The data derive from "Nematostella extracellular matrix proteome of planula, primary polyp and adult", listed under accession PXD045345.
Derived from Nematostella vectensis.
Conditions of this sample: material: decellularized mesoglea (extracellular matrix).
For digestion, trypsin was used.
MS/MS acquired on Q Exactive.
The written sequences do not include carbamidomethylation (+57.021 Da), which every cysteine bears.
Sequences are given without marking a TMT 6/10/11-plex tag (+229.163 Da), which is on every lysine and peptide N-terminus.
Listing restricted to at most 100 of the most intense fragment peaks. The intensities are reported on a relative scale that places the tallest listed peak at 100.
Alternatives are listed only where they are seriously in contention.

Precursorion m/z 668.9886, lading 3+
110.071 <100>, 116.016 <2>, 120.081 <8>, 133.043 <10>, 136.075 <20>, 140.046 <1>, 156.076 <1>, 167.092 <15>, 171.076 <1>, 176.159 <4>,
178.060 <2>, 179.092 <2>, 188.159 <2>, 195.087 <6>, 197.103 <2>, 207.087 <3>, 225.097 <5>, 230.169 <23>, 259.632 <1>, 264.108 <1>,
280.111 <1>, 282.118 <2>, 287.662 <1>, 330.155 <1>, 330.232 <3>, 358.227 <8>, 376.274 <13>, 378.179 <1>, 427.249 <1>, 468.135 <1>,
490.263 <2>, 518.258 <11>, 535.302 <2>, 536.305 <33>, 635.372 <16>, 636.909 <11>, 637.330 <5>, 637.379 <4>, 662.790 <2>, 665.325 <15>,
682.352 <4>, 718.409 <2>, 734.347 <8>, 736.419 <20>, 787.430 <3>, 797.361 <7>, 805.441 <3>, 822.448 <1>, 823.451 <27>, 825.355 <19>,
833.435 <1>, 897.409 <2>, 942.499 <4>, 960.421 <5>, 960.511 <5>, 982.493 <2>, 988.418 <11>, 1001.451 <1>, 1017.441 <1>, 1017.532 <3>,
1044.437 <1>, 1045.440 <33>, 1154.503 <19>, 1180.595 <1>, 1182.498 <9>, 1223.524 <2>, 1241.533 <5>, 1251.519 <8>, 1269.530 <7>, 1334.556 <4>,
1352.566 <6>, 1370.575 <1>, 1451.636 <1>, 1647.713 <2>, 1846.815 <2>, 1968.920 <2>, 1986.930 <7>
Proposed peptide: QCFCYGHSTVCK
Estimated probability: 99%
Mods: only the fixed ones | Elemental formula: C80[13C]8H135N21[15N]2O24S3 | Theoretical neutral mass: 2003.9422 Da | Precursor mass error: +0.9 ppm | Bonds covered: 11 of 11 | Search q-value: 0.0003 | From protein: Laminin subunit gamma-1 (NEMVEDRAFT_v1g119462, A7SIF3) | Protein positions: 478-489 | Order taken from the database: none
Assigned peaks: imm(H) at 110.071; b6 at 1045.440; y2 at 536.305; y5 at 823.451; tag ion at 230.169; imm(Y) at 136.075; y4 at 736.419; b4 at 825.355; a7 at 1154.503; y3 at 635.372; b3 at 665.325; int GH-CO at 167.092; y1 at 376.274; b2 at 518.258; b5 at 988.418; imm(C(cam)) at 133.043; b7 at 1182.498; imm(F) at 120.081; b8-H2O at 1251.519; b1 at 358.227; a4 at 797.361; b8 at 1269.530; b9-H2O at 1352.566; int GH at 195.087; a3 at 637.330; a5 at 960.421; int HS at 225.097; y6 at 960.511; a8 at 1241.533; y6-H2O at 942.499; int HS-H2O at 207.087; y7 at 1017.532; a1 at 330.232; y5-H2O at 805.441; y4-H2O at 718.409; int GHS at 282.118; a2 at 490.263; y11 at 1647.713; int HS-CO at 197.103; int GHS-H2O at 264.108; a6 at 1017.441; b9 at 1370.575; int CFC at 468.135; b10-H2O at 1451.636; y8 at 1180.595